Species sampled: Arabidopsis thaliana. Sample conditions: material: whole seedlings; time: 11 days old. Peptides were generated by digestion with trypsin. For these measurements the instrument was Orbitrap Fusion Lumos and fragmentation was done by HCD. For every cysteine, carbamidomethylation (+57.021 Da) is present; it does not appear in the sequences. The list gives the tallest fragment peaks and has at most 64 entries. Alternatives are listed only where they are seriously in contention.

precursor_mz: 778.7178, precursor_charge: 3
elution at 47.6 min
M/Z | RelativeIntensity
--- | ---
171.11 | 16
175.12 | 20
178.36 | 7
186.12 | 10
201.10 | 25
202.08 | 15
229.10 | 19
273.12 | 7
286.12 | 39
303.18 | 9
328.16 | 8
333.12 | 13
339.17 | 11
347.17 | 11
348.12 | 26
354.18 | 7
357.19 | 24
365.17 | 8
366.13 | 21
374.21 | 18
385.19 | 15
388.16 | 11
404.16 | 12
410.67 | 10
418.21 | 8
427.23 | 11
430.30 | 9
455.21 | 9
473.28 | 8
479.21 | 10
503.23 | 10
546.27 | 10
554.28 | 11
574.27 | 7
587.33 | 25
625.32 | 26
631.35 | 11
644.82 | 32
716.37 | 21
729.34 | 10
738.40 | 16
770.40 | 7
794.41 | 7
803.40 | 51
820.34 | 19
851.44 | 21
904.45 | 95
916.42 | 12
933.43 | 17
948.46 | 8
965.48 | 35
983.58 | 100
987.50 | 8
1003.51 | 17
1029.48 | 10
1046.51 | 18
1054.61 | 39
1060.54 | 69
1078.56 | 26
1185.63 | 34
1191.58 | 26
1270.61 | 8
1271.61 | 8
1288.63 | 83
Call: FAQAQNCLLPMGVTSENVAQR
Certainty: high
Formula: C98H160N30O32S2; Monoisotopic mass: 2333.1256 Da; Mass error: +2.5 ppm; Matched intensity: 53%; Bonds covered: 17 of 20; Protein match: 3-ketoacyl-CoA thiolase 2, peroxisomal (PED1, Q56WD9); Species: Arabidopsis thaliana; Stretches of unproven order: F1-Q3, N6-C7
What each peak is: 904.45 is y8+ | 1288.63 is y12+ | 1060.54 is y10+ | 803.40 is y7+ | 286.12 is int PMG | 644.82 is y12++ | 1191.58 is y11+ | 587.33 is y5+ | 201.10 is b2-H2O+ | 716.37 is y6+ | 175.12 is y1+ | 820.34 is b7+ | 229.10 is int PM | 374.21 is y3+ | 1046.51 is b9+ | 933.43 is b8+ | 1003.51 is y9+ | 385.19 is int PMGV | 347.17 is b3+ | 388.16 is int NCL | 1029.48 is b9-NH3+ | 546.27 is b5+ | 303.18 is y2+ | 473.28 is y4+ | 1271.61 is y12-NH3+ | 1270.61 is y12-H2O+ | 418.21 is b4+ | 328.16 is int QAQ
Probably co-isolated: VASNMAPDLEVAIVK (2+, m/z 778.92): 171.11 is b2+ | 430.30 is y4+ | 503.23 is b5+ | 574.27 is b6+ | 983.58 is y9+ | 1054.61 is y10+